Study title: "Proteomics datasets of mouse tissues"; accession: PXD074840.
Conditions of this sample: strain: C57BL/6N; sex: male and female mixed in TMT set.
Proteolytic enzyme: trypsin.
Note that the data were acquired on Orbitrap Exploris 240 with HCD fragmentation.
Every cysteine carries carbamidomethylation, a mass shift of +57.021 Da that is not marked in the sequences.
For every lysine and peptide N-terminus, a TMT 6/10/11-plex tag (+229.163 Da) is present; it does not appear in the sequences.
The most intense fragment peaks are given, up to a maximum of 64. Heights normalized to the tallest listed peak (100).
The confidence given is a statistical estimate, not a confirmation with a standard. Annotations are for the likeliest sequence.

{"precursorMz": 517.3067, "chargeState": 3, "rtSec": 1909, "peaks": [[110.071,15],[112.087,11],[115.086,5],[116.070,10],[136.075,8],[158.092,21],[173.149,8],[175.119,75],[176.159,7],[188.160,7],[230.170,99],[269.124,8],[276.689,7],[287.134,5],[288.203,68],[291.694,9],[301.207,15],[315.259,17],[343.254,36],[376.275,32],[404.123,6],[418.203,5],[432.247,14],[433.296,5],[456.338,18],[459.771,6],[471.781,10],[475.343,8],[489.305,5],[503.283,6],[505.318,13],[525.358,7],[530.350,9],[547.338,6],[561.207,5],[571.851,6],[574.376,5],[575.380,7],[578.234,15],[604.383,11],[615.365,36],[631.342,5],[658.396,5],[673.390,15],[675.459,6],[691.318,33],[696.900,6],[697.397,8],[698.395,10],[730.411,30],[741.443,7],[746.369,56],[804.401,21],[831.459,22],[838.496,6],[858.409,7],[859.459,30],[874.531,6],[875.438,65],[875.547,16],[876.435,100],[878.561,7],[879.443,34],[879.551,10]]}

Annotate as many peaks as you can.
110.071 imm(H) | 230.170 whole tag | 315.259 a1 | 343.254 b1 | 376.275 y1 | 505.318 y2 | 530.350 a3 | 604.383 y3 | 615.365 b4 | 741.443 y4 | 838.496 y5

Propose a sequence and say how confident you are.
IQSGPPHVEK [confident]
Likely co-fragmented peptide: LLCGGER [z=2] - 175.119 y1 | 418.203 y4 | 456.338 b2 | 578.234 y5 | 673.390 b4 | 691.318 y6 | 730.411 b5 | 859.459 b6